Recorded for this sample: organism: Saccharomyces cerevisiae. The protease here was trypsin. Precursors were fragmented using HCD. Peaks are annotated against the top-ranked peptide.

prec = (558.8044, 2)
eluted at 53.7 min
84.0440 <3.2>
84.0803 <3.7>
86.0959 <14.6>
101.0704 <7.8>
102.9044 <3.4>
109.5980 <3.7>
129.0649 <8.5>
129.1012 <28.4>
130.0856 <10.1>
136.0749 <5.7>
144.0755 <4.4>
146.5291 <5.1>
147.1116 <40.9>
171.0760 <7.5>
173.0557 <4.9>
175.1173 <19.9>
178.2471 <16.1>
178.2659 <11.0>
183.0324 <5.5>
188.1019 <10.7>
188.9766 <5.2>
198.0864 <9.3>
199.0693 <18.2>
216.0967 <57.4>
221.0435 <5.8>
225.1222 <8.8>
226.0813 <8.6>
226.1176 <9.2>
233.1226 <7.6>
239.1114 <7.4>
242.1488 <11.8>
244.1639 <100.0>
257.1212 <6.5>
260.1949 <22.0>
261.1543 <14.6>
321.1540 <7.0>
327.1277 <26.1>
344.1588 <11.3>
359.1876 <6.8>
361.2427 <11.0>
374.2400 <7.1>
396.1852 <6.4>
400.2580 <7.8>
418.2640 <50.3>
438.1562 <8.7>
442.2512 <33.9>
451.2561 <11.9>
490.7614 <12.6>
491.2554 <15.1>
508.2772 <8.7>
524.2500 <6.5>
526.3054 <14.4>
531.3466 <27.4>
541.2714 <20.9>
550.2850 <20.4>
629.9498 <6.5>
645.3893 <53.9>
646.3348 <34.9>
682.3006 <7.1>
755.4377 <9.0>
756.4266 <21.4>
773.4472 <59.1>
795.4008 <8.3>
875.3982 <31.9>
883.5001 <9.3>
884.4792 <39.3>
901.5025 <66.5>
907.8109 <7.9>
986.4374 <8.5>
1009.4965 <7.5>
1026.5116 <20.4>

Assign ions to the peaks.
mz,ion
901.50,y8
773.45,y7
216.10,b2
645.39,y6
418.26,y4
147.11,y1
884.48,y8-NH3
442.25,y8-H2O++
129.10,y1-H2O
531.35,y5
327.13,b3-NH3
260.19,y2
756.43,y7-NH3
550.29,prec-NH3++
199.07,b2-NH3
86.10,Imm-L/I
451.26,y8++
361.24,y3
188.10,a2
130.09,y1-NH3
198.09,b2-H2O
883.50,y8-H2O
755.44,y7-H2O
508.28,y9++
101.07,Imm-Q
257.12,internal-QQ
84.08,Imm-K-NH3
84.04,Imm-Q-NH3

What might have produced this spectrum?
#1 TNQQNLGTIK (confidence 99%)

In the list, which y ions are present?
y1, y2, y3, y4, y5, y6, y7, y8 and y9.

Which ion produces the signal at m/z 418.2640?
The m/z 418.2640 peak is y4, meaning the last 4 residues (GTIK), charge 1+.

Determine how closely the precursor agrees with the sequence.
Error +0.7 ppm vs. calculated m/z 558.8040.